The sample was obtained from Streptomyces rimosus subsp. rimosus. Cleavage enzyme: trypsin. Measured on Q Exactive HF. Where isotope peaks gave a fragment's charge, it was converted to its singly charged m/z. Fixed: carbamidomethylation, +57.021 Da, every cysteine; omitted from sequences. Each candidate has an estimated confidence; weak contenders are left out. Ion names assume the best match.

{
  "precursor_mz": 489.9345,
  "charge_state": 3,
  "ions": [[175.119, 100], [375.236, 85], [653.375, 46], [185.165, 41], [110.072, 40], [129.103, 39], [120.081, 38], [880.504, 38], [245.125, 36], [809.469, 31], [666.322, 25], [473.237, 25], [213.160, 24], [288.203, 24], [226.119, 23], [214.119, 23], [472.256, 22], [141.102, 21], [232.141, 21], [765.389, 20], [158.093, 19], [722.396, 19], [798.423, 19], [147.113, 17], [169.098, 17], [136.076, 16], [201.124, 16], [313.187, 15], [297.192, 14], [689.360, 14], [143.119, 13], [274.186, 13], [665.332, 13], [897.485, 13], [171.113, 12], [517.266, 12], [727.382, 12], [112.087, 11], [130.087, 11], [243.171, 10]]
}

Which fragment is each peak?
| m/z | ion |
|---|---|
| 112.09 | Imm-R-NH3 |
| 158.09 | y1-NH3+ |
| 175.12 | y1+ |
| 214.12 | b2+ |
| 232.14 | y2+ |
| 313.19 | b3+ |
| 473.24 | y10++ |
| 517.27 | y5+ |
| 689.36 | y7+ |
| 880.50 | b9+ |

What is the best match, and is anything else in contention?
1. VNVIPGQATAAVDGR	confident, 99%

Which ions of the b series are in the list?
b2, b3 and b9.

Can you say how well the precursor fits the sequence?
The deviation from the calculated m/z of 489.9353 is -1.7 ppm.

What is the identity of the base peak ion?
The identity of the m/z 175.119 peak is y1+: the last residue (R), charge 1+.